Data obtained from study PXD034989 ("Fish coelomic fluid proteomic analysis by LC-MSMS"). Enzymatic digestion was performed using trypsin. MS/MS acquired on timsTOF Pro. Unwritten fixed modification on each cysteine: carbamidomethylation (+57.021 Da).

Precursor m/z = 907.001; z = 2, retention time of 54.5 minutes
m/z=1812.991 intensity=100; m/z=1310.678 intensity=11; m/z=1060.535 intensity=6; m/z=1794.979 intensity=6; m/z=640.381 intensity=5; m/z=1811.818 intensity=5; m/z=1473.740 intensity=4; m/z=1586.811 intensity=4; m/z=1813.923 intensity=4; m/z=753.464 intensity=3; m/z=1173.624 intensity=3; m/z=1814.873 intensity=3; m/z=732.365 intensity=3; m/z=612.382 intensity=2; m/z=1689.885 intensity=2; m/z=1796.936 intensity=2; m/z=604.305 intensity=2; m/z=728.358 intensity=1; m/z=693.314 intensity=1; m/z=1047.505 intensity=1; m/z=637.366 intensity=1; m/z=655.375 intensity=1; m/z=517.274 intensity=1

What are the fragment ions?
1812.99	precursor
1310.68	y12
1060.54	y10
640.38	b5
1473.74	y13
1586.81	y14
753.46	b6
1173.62	y11
732.37	y7
612.38	a5
604.31	y6
517.27	y5

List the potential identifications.
1) LLIYHINTLQSGTPSR	high, 99%